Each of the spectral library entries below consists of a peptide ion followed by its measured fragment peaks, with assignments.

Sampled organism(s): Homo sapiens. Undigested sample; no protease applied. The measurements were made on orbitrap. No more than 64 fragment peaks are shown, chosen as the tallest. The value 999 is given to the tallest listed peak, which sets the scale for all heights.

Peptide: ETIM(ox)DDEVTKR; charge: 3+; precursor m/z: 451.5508
102.055  92 (a1)
120.081  43
129.103  46
136.076  26
140.071  145
158.081  32
169.134  34
175.119  177 (y1)
180.102  74
183.113  51 (int VT-H2O)
185.092  126
187.144  97
195.077  25
197.129  46
201.123  52 (int VT)
203.103  53 (a2)
213.087  91 (b2-H2O)
231.061  33 (int DD)
231.098  30 (b2)
252.169  64 (y4++)
261.127  29 (int IM(ox))
263.070  65 (int M(ox)D)
273.119  27
280.166  102
299.668  37
303.215  71 (y2)
307.685  76 (y5-H2O++)
308.159  75
314.099  27
315.825  36
326.171  37 (b3-H2O)
345.160  33
360.102  31 (int DDE)
374.854  88 (y9+++)
378.097  49 (int M(ox)DD)
403.156  39
404.262  317 (y3)
422.713  32 (y7-H2O++)
444.256  87
503.331  170 (y4)
507.139  31 (int M(ox)DDE)
558.345  30
598.331  44
602.296  27
614.361  25 (y5-H2O)
628.374  36
629.382  65
632.375  251 (y5)
700.423  52
747.396  360 (y6)
768.307  41
862.427  582 (y7)
872.408  34
884.446  188
901.452  126
927.451  111
945.460  573 (y8-CH4SO)
991.450  101 (y8-H2O)
1009.457  999 (y8)
1058.548  313 (y9-CH4SO)
1122.545  186 (y9)
1124.575  57
1252.620  144
1270.627  294
Match confidence: almost certain, 99%

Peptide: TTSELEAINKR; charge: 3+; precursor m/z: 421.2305
102.056  78 (imm(E))
112.076  63
120.081  30
129.103  60
130.087  365
136.062  999
136.075  45
154.050  32
157.097  148
157.134  22
159.077  44
161.093  41 (int TS-CO)
165.055  18
171.077  62 (int TS-H2O)
175.107  261 (a2)
182.082  37
185.092  63 (b2-H2O)
187.144  42
189.087  173 (int TS)
197.129  29
199.071  18 (int SE-H2O)
203.103  131 (b2)
215.139  92 (int EL-CO)
217.083  266 (int SE)
217.691  29
243.134  78 (int EL)
265.675  23 (y4++)
281.125  21
300.120  30 (int TSE-H2O)
303.214  36 (y2)
314.039  54
314.173  27 (int LEA)
318.130  22 (int TSE)
330.167  61 (int SEL)
348.070  118
365.714  53 (y6++)
394.005  208
394.876  37
400.230  25 (y3-NH3)
412.016  99
417.258  231 (y3)
428.039  46
431.298  21
460.009  42
481.956  42
491.982  38
494.020  20
521.286  25 (y9-H2O++)
530.349  75
584.355  29 (y5-NH3)
601.379  527 (y5)
627.421  122
659.322  60
712.408  100 (y6-H2O)
713.398  23 (y6-NH3)
730.423  488 (y6)
843.506  608 (y7)
954.533  136 (y8-H2O)
972.548  140 (y8)
1059.577  261 (y9)
1124.616  62
1160.630  111 (y10)
1199.636  161
1506.818  31
Match confidence: almost certain, 99%

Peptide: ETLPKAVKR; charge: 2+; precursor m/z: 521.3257
72.080  12 (imm(V))
84.082  15 (imm(K-NH3))
86.097  122 (imm(L/I))
110.072  72
112.087  23 (imm(R-NH3))
120.081  42
129.103  59
141.103  17
159.113  12
169.097  15
175.119  186 (y1)
185.092  30
187.144  14
195.076  19
203.103  28 (a2)
213.087  140 (b2-H2O)
226.155  57 (int PK)
231.098  88 (b2)
262.119  32
267.109  15
280.166  12
299.063  19
303.214  13 (y2)
308.160  11
317.681  11
318.172  18
326.171  57 (b3-H2O)
326.686  127
391.208  22
396.261  15 (int PKAV)
402.284  26 (y3)
439.717  26
443.712  14
445.199  13
448.229  35
453.713  15
455.272  19
473.321  104 (y4)
483.198  14
491.745  20
498.279  86
500.226  39
500.753  15
513.249  155
515.306  79
528.221  40
589.365  12
601.112  22
601.416  90 (y5)
635.337  22
652.368  11
681.436  20 (y6-NH3)
698.467  999 (y6)
764.379  14
785.491  44
786.483  14
811.553  185 (y7)
868.405  41
872.516  22
886.420  41
912.608  69 (y8)
969.579  13
1005.624  48
1023.632  552
Match confidence: almost certain, 99%